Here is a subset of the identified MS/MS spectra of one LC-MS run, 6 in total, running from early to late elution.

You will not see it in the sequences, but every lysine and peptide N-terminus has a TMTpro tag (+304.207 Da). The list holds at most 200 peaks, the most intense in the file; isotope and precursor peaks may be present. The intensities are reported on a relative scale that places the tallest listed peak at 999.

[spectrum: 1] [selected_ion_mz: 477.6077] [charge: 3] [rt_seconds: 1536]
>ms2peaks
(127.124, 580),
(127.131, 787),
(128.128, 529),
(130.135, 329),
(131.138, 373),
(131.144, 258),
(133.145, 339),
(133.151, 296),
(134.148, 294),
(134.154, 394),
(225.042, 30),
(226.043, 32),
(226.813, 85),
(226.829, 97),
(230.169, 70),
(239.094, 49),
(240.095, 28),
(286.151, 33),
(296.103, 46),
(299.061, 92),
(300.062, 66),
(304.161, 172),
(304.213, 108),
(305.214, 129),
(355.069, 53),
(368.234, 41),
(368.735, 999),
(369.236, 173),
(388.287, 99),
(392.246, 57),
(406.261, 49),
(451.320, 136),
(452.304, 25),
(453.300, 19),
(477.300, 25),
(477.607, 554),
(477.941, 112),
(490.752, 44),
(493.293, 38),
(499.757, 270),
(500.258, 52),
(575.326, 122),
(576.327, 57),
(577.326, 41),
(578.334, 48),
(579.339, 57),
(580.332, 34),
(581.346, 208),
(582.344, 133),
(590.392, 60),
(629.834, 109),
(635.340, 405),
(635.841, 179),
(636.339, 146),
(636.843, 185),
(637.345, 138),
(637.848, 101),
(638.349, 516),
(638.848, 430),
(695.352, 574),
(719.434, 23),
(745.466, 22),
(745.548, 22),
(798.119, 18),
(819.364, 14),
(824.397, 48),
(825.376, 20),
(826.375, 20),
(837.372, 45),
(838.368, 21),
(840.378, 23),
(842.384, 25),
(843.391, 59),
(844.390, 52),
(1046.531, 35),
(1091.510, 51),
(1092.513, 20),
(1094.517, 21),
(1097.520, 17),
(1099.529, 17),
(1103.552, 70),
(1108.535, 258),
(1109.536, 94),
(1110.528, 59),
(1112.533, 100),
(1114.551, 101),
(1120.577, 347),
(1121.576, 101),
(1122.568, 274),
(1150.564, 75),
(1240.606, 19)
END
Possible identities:
1. STSDERK (high)
Modifications: only the fixed ones | Molecular formula: C47[13C]14H105N13[15N]4O21 | Species: Bdellovibrio bacteriovorus
Peak identities: 127.124 reporter, 127.131 reporter, 128.128 reporter, 130.135 reporter, 131.138 reporter, 131.144 reporter, 133.145 reporter, 133.151 reporter, 134.148 reporter, 134.154 reporter, 304.213 y2++, 305.214 whole tag, 368.735 y3++, 369.236 y3++ iso1, 392.246 b1, 451.320 y1, 477.607 precursor+++, 477.941 precursor+++ iso1, 490.752 b6++, 493.293 b2, 580.332 b3, 590.392 y2-NH3, 695.352 b4, 719.434 y3-NH3, 824.397 b5

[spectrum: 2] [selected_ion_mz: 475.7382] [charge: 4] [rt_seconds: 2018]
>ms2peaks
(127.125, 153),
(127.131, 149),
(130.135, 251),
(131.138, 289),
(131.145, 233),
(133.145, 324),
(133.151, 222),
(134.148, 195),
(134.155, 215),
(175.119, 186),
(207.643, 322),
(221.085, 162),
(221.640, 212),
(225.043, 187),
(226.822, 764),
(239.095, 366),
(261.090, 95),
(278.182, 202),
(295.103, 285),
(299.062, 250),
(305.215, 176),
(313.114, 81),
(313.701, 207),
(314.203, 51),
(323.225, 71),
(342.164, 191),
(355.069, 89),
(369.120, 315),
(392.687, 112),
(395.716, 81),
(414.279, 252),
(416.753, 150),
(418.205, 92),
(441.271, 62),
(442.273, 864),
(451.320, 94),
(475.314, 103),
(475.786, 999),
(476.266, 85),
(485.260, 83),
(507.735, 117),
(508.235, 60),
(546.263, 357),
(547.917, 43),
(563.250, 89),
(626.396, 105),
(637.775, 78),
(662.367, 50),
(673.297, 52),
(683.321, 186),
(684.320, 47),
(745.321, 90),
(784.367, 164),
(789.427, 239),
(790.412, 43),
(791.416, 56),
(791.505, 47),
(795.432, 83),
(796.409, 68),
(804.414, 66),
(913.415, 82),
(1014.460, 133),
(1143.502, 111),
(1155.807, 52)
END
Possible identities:
1. HLAMETETHQQDR (high)
Modifications: only the fixed ones | Molecular formula: C72[13C]7H127N23[15N]2O27S | Species: Bdellovibrio bacteriovorus
Peak identities: 127.125 reporter, 127.131 reporter, 130.135 reporter, 131.138 reporter, 131.145 reporter, 133.145 reporter, 133.151 reporter, 134.148 reporter, 134.155 reporter, 175.119 y1, 221.640 b1++, 261.090 int. ME, 278.182 b2++, 305.215 whole tag, 313.701 b3++, 314.203 b3++ iso1, 342.164 y5++, 392.687 y6++, 414.279 a1, 418.205 y3, 442.273 b1, 485.260 b6-H2O++, 507.735 y8++, 508.235 y8++ iso1, 546.263 y4, 563.250 y9-H2O++, 626.396 b3, 637.775 y10++, 673.297 y11++, 683.321 y5, 684.320 y5 iso1, 784.367 y6, 913.415 y7, 1014.460 y8, 1143.502 y9

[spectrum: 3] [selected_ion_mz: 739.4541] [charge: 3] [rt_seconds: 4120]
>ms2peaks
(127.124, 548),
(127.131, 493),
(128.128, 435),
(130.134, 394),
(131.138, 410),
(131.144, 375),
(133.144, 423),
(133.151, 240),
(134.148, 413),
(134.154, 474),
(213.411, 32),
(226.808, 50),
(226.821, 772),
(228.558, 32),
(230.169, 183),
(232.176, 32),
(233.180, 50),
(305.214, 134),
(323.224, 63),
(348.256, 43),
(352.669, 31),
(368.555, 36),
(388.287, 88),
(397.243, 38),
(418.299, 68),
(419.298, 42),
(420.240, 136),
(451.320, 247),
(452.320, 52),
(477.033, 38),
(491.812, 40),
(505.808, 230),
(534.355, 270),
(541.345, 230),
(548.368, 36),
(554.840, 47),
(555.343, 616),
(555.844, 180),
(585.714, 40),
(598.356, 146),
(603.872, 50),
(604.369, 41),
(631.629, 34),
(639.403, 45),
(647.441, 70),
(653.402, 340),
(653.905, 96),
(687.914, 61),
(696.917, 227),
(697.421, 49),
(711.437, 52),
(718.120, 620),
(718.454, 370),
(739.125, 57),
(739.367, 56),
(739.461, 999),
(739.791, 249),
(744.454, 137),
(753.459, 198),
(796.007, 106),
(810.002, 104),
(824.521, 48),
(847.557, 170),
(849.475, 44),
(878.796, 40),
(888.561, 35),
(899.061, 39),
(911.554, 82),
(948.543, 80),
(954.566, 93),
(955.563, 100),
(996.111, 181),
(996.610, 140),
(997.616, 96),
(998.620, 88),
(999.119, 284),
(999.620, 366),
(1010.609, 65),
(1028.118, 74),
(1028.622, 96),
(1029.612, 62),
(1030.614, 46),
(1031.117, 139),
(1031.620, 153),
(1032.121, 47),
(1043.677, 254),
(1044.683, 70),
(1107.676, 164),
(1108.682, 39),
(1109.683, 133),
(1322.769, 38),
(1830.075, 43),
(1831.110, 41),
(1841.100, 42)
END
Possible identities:
1. DGTKVPVSLIM[+15.9949]K (high)
Modifications: oxidation on M11 | Molecular formula: C81[13C]21H177N17[15N]6O27S | Species: Bdellovibrio bacteriovorus
Peak identities: 127.124 reporter, 127.131 reporter, 128.128 reporter, 130.134 reporter, 131.138 reporter, 131.144 reporter, 133.144 reporter, 133.151 reporter, 134.148 reporter, 134.154 reporter, 305.214 whole tag, 397.243 int. PVSL, 420.240 b1, 451.320 y1, 452.320 y1 iso1, 505.808 b4++, 534.355 y2-CH4SO, 555.343 b5++, 555.844 b5++ iso1, 598.356 y2, 603.872 b6++, 604.369 b6++ iso1, 647.441 y3-CH4SO, 653.402 b7++, 653.905 b7++ iso1, 687.914 b8-H2O++, 696.917 b8++, 697.421 b8++ iso1, 711.437 y3, 718.120 precursor-CH4SO+++, 718.454 precursor-CH4SO+++ iso1, 744.454 b9-H2O++, 753.459 b9++, 810.002 b10++, 824.521 y4, 847.557 y5-CH4SO, 899.061 y11++, 911.554 y5, 1010.609 b4, 1043.677 y7-CH4SO, 1044.683 y7-CH4SO iso1, 1107.676 y7, 1108.682 precursor++, 1109.683 b5

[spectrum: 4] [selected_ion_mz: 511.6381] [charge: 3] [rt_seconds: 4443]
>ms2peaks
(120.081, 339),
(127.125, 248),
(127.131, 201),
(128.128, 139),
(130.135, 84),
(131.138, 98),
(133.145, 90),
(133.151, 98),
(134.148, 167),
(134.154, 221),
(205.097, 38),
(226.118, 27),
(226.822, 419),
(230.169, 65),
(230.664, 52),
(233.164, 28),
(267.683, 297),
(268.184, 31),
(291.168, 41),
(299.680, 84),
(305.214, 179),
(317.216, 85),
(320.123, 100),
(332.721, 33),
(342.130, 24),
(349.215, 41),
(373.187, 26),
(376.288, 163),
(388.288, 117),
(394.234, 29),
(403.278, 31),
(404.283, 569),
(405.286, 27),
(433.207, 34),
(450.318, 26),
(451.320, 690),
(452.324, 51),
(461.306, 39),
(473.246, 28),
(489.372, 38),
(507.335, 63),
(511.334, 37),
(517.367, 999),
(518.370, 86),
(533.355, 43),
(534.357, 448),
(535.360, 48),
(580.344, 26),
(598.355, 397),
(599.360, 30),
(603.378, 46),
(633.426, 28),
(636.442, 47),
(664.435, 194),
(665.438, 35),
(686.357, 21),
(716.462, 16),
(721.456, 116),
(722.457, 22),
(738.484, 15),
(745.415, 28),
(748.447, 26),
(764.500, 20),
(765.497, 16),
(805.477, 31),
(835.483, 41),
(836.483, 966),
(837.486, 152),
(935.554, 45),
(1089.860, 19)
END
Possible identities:
1. VLFGDVM[+15.9949]K (high)
Modifications: oxidation on M7 | Molecular formula: C58[13C]14H119N11[15N]4O18S | Species: Bdellovibrio bacteriovorus
Peak identities: 120.081 immonium F, 127.125 reporter, 127.131 reporter, 128.128 reporter, 130.135 reporter, 131.138 reporter, 133.145 reporter, 133.151 reporter, 134.148 reporter, 134.154 reporter, 205.097 int. FG, 267.683 y2-CH4SO++, 268.184 y2-CH4SO++ iso1, 291.168 y2-NH3++, 299.680 y2++, 305.214 whole tag, 317.216 y3-CH4SO++, 320.123 int. FGD, 349.215 y3++, 376.288 a1, 404.283 b1, 405.286 b1 iso1, 433.207 int. LFGD, 451.320 y1, 452.324 y1 iso1, 489.372 a2, 517.367 b2, 518.370 b2 iso1, 534.357 y2-CH4SO, 535.360 y2-CH4SO iso1, 580.344 y2-H2O, 598.355 y2, 599.360 y2 iso1, 633.426 y3-CH4SO, 636.442 a3, 664.435 b3, 665.438 b3 iso1, 721.456 b4, 722.457 b4 iso1, 748.447 y4-CH4SO, 805.477 y5-CH4SO, 836.483 b5, 837.486 b5 iso1, 935.554 b6

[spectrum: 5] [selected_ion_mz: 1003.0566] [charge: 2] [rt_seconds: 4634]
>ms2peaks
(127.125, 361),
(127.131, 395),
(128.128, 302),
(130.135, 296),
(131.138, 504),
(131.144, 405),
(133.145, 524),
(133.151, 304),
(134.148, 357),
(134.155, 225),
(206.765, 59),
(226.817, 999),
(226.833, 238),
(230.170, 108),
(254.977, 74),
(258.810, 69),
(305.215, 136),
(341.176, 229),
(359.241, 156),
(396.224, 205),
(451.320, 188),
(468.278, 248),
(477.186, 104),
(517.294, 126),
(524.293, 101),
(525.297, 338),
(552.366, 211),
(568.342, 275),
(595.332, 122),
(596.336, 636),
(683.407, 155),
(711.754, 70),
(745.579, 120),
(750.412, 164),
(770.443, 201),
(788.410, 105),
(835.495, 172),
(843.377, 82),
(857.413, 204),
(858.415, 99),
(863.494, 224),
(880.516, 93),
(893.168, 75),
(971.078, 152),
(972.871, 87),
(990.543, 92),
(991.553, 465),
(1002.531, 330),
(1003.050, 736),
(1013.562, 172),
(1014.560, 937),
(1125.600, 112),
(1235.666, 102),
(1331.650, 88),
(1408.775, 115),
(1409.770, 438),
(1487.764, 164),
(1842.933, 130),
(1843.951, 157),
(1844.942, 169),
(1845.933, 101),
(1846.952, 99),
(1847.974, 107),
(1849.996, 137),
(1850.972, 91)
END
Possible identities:
1. YGAPGLQPFSMTK (high)
Modifications: only the fixed ones | Molecular formula: C80[13C]14H147N17[15N]4O24S | Species: Bdellovibrio bacteriovorus
Peak identities: 127.125 reporter, 127.131 reporter, 128.128 reporter, 130.135 reporter, 131.138 reporter, 131.144 reporter, 133.145 reporter, 133.151 reporter, 134.148 reporter, 134.155 reporter, 305.215 whole tag, 396.224 int. PGLQ, 451.320 y1, 468.278 b1, 525.297 b2, 552.366 y2, 568.342 a3, 596.336 b3, 683.407 y3, 750.412 b5, 770.443 y4, 835.495 a6, 863.494 b6, 991.553 b7, 1003.050 precursor++, 1014.560 y6, 1125.600 y7-NH3, 1235.666 b9, 1409.770 y10

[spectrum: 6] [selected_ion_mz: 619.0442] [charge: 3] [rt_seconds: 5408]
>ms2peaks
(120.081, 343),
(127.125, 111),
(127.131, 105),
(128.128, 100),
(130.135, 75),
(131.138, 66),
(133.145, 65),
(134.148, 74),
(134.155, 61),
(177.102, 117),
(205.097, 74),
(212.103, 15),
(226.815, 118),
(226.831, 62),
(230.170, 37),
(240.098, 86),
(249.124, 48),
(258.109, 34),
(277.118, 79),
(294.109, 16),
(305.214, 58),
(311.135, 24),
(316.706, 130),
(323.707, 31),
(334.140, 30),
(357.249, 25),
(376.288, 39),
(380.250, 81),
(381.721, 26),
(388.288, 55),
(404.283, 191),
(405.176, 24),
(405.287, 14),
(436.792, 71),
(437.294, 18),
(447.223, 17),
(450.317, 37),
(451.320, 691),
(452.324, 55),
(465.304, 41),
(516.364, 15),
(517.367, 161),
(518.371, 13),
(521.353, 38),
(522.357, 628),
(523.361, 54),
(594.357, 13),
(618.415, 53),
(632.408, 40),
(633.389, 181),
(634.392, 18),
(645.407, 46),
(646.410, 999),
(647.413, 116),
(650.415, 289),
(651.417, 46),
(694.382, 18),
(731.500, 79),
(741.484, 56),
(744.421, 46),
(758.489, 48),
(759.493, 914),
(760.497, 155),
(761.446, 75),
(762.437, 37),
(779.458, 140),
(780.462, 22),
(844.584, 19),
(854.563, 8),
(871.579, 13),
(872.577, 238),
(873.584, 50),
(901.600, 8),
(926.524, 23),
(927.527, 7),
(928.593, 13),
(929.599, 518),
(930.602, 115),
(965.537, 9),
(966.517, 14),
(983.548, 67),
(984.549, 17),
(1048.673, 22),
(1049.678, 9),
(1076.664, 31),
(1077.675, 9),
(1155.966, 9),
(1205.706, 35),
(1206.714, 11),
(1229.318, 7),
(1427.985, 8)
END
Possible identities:
1. VLEILGFEQAK (high)
Modifications: only the fixed ones | Molecular formula: C74[13C]14H145N15[15N]4O23 | Species: Bdellovibrio bacteriovorus
Peak identities: 120.081 immonium F, 127.125 reporter, 127.131 reporter, 128.128 reporter, 130.135 reporter, 131.138 reporter, 133.145 reporter, 134.148 reporter, 134.155 reporter, 177.102 int. GF-CO, 205.097 int. GF, 240.098 int. EQ-H2O, 249.124 int. FE-CO, 258.109 int. EQ, 277.118 int. FE, 305.214 whole tag, 334.140 int. GFE, 376.288 a1, 381.721 y4-NH3++, 404.283 b1, 405.176 int. FEQ, 405.287 b1 iso1, 447.223 int. LGFE, 451.320 y1, 452.324 y1 iso1, 517.367 b2, 518.371 b2 iso1, 522.357 y2, 523.361 y2 iso1, 632.408 y3-H2O, 633.389 y3-NH3, 634.392 y3-NH3 iso1, 646.410 b3, 647.413 b3 iso1, 650.415 y3, 651.417 y3 iso1, 731.500 a4, 741.484 b4-H2O, 759.493 b4, 760.497 b4 iso1, 761.446 y4-H2O, 762.437 y4-NH3, 779.458 y4, 780.462 y4 iso1, 844.584 a5, 854.563 b5-H2O, 872.577 b5, 873.584 b5 iso1, 901.600 a6, 926.524 y5, 927.527 y5 iso1, 929.599 b6, 930.602 b6 iso1, 965.537 y6-H2O, 966.517 y6-NH3, 983.548 y6, 984.549 y6 iso1, 1048.673 a7, 1049.678 a7 iso1, 1076.664 b7, 1077.675 b7 iso1, 1205.706 b8, 1206.714 b8 iso1

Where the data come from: The sample was prepared from Bdellovibrio bacteriovorus HD100. Sample details: strain: HD100 and K-12 MG1655; material: cell pellet; genotype: wild type; medium: Ca/HEPES buffer. Proteins were cut into peptides with trypsin. Mass spectrometer: Orbitrap Fusion Lumos.